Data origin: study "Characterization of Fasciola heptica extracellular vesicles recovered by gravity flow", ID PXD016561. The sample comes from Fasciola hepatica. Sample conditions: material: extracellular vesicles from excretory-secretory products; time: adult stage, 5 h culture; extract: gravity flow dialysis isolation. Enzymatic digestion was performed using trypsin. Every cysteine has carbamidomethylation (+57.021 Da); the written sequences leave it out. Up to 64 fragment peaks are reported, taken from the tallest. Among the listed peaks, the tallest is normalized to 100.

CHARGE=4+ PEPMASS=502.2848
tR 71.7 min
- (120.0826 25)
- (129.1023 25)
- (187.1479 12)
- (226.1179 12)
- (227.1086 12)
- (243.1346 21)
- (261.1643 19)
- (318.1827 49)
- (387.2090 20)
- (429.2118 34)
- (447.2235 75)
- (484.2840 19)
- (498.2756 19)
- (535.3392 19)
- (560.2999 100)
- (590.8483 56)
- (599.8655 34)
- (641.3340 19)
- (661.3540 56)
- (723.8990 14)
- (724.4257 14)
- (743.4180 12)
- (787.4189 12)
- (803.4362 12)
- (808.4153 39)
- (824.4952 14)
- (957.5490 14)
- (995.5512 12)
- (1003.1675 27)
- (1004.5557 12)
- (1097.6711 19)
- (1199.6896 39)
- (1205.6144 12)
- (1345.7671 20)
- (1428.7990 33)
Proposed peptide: KLITSSKPEITFTLEGNK
Confidence in the match: 90%
Could also be: none found
Formula: C90H152N22O29
Monoisotopic mass: 2005.1096 Da
Share of listed intensity explained: 66%
Cleavages seen: 6 of 17
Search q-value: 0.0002
Stretches of unproven order: K1-I10, G16-K18
Peak identities: imm F at 120.08, y(1)-18 at 129.10, int(EI) at 243.13, y(3) at 318.18, y(4)-18 at 429.21, y(4) at 447.22, b(9)-17^2 at 484.28, y(5) at 560.30, b(11)-18^2 at 590.85, b(11)^2 at 599.87, y(6) at 661.35, y(7) at 808.42, y(9)-18 at 1004.56, b(10) at 1097.67, b(12) at 1345.77, b(13)-18 at 1428.80